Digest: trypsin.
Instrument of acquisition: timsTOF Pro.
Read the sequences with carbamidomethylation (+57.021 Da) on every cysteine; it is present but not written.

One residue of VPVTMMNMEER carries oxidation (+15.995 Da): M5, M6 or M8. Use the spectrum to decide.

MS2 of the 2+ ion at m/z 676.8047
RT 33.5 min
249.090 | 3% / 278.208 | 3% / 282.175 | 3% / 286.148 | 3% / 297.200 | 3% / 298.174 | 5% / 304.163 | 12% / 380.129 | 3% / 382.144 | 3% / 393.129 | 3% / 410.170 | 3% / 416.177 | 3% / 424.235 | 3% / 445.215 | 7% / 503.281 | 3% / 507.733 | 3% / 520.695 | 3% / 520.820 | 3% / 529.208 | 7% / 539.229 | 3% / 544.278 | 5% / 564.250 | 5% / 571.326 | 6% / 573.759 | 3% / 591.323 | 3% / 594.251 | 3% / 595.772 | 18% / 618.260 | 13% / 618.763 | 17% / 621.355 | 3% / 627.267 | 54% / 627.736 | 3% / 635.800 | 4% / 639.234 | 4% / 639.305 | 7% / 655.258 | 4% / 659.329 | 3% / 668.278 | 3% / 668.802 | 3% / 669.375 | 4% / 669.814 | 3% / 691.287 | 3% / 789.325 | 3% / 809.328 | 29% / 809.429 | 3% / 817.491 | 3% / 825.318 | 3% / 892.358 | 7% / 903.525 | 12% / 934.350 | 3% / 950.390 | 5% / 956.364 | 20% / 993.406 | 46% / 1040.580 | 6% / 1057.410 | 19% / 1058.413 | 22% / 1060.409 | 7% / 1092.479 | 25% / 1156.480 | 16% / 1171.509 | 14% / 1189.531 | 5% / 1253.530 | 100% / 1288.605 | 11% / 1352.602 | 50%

Result: site M5, VPVTM(ox)MNMEER. It is M5, and not M6, that fits b(5) at 544.278 and y(6) at 809.328. Evidence: b(5) at 544.278, y(4) at 564.250 and y(6) at 809.328. Fits M5. Does not fit M8.

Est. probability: 0.99
Explained peaks: 249.090 int. TM(ox); 286.148 y(2)-H2O; 298.174 int. PVT; 304.163 y(2); 380.129 int. TM(ox)M; 393.129 int. M(ox)MN; 416.177 y(3)-NH3; 445.215 int. PVTM(ox); 520.695 y(8)-NH3(2+); 529.208 y(8)(2+); 544.278 b(5); 564.250 y(4); 618.260 y(10)-H2O(2+); 618.763 y(10)-NH3(2+); 627.267 y(10)(2+); 809.328 y(6); 956.364 y(7); 993.406 y(8)-CH4SO; 1057.410 y(8); 1058.413 y(8)+i; 1092.479 y(9)-CH4SO; 1156.480 y(9); 1189.531 y(10)-CH4SO; 1253.530 y(10); 1352.602 precursor